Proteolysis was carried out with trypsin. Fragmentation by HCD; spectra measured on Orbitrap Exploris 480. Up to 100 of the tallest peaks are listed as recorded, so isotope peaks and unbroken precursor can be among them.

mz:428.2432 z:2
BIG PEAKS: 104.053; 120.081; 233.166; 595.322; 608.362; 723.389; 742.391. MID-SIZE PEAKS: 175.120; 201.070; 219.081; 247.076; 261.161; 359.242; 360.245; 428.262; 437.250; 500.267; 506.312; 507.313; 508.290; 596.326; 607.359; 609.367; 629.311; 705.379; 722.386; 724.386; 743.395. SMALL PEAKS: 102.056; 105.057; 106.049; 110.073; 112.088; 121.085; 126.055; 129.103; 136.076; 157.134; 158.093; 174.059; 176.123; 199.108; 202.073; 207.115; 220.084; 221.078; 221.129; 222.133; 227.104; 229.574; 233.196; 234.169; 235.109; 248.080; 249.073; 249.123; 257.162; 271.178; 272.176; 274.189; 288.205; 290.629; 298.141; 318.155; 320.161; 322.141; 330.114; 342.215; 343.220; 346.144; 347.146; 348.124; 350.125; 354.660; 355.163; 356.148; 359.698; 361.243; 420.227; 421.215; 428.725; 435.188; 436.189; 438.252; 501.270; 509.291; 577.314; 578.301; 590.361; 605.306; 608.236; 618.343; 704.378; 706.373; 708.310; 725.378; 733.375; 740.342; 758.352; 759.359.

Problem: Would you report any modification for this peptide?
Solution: Modifications to report: none.

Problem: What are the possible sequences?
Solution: LFSAYVR
Match probability: 99%

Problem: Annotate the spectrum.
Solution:
| m/z | ion |
|---|---|
| 595.322 | y5+ |
| 120.081 | Imm-F |
| 233.166 | a2+ |
| 742.391 | y6+ |
| 175.120 | y1+ |
| 596.326 | y5+ isotope |
| 508.290 | y4+ |
| 743.395 | y6+ isotope |
| 261.161 | b2+ |
| 437.250 | y3+ |
| 322.141 | internal SAY |
| 136.076 | Imm-Y |
| 420.227 | y3-NH3+ |
| 234.169 | a2+ isotope |
| 274.189 | y2+ |
| 158.093 | y1-NH3+ |
| 121.085 | Imm-F isotope |
| 257.162 | y2-NH3+ |
| 578.301 | y5-NH3+ |
| 577.314 | y5-H2O+ |
| 176.123 | y1+ isotope |
| 235.109 | internal FS |
| 207.115 | internal FS-CO |
| 112.088 | Imm-R-NH3 |
| 509.291 | y4+ isotope |
| 438.252 | y3+ isotope |
Probably mixed in: MDTFAIR, 2+, precursor 427.22. Ions: b2+ 247.076, y2+ 288.205, b3+ 348.124, y3+ 359.242, y4+ 506.312, y5+ 607.359, y6+ 722.386